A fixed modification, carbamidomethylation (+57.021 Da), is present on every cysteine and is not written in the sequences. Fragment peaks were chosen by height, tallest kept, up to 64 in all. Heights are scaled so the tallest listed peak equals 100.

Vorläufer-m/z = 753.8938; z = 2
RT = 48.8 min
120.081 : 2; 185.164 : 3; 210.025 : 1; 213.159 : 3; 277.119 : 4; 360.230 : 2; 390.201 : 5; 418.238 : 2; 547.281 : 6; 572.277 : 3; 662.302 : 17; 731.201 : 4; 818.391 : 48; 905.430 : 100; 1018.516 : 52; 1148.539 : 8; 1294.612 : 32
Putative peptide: VLFELSGVDEATAR
Reliability: confident, 99%
Modifications: none | Calculated mass: 1505.7726 Da | Error: +0.3 ppm | Intensity explained: 95% | Bonds covered: 8 of 13 | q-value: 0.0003 | From protein: Large ribosomal subunit protein uL16 (rplP, A0AAI8ZK99) | Observed mass: 1505.773 Da
Labelled peaks: imm(F) 120.081 | a2+ 185.164 | b2+ 213.159 | internal-FE 277.119 | b3+ 360.230 | internal-LFE 390.201 | y4+ 418.238 | y5+ 547.281 | y6+ 662.302 | y8+ 818.391 | y9+ 905.430 | y10+ 1018.516 | y12+ 1294.612

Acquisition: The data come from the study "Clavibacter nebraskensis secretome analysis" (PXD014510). The sample derives from Clavibacter nebraskensis NCPPB 2581. Recorded for this sample: material: bacterial secretome; strain: DOAB232 (weakly aggressive); medium: tomato xylem sap (non-host). Enzyme used for proteolysis: trypsin. MS instrument: Q Exactive.